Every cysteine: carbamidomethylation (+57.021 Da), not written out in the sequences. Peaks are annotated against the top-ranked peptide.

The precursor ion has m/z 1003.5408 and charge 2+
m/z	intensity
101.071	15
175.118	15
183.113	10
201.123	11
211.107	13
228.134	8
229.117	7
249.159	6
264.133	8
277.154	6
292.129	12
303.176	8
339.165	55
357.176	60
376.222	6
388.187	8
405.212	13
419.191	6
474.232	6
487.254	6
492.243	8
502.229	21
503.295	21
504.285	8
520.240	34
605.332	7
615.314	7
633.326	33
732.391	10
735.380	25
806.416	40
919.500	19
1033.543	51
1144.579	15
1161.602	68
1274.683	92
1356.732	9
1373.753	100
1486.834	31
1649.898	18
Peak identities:
101.07,immonium Q
175.12,y1
201.12,a2
211.11,b2-18
228.13,internal VQ
229.12,b2
249.16,internal YI-28
264.13,internal QY-28
277.15,internal YI
292.13,internal QY
303.18,y2
339.17,b3-18
357.18,b3
376.22,internal YIV
405.21,internal QYI
492.24,a4
502.23,b4-18
503.30,y4
520.24,b4
605.33,a5
615.31,b5-18
633.33,b5
732.39,b6
735.38,y6
806.42,y7
919.50,y8
1033.54,y9
1144.58,y10-17
1161.60,y10
1274.68,y11
1356.73,y12-17
1373.75,y12
1486.83,y13
1649.90,y14
Plausible peptides: {"EVQYIVLQNIATMSIQR": 0.99}
Chemical formula: C88H148N24O27S
Backbone bonds with an ion: 13 of 16
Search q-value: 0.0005
Measured neutral mass: 2005.067 Da

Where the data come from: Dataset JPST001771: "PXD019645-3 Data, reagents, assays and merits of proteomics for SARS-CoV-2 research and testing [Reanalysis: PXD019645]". The sample: material: cells. Digestion was done with trypsin. Tandem mass spectra were obtained on Orbitrap Fusion Lumos.